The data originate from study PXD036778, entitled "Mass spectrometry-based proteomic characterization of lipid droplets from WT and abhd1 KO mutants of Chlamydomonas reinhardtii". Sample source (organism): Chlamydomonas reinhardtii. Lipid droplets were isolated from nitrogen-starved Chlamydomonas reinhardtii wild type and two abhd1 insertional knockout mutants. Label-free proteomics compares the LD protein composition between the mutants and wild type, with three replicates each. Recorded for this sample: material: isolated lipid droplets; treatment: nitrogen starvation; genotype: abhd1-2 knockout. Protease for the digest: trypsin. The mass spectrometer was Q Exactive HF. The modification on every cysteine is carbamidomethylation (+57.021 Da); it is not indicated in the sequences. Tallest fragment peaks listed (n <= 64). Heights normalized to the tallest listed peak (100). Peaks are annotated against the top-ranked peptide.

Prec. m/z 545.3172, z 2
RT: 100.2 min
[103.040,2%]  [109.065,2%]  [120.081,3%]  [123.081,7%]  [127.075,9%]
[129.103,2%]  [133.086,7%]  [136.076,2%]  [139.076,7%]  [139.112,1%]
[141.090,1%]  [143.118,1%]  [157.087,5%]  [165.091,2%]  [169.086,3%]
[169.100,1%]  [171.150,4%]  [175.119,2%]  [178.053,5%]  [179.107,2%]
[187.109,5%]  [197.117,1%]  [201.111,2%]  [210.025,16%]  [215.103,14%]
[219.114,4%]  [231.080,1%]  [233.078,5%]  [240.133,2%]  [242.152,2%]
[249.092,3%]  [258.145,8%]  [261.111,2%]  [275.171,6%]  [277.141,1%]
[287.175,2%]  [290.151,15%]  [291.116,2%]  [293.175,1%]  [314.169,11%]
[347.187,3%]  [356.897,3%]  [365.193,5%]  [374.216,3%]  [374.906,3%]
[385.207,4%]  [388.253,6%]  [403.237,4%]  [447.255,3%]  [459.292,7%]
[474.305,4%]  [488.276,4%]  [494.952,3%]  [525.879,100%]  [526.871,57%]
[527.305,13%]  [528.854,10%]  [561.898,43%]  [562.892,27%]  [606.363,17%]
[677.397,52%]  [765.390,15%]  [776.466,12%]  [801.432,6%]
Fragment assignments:
- y2 +QK, 275.171
- y3 +L, 388.253
- y4 +A, 459.292
- y5 +F, 606.363
- y6 +A, 677.397
- y7 +V, 776.466
- b2 +VD, 215.103
- b3 +V, 314.169
- y1-H2O, 129.103
- y2-NH3, 258.145
- a2, 187.109
- AFA internal, 290.151
- DVVA internal, 385.207
- AFAL internal, 403.237
- imm. F, 120.081
Sequence: VDVVAFALQK
How sure: 0.99
Close rivals: none
Molecular formula: C51H84N12O14; Calculated mass: 1088.6230 Da; Explained intensity: 29%; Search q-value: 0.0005; Protein match: Rhodanese domain-containing protein (CHLRE_06g271200v5, A0A2K3DNE4); Protein positions: 437-446; Taxon: Chlamydomonas reinhardtii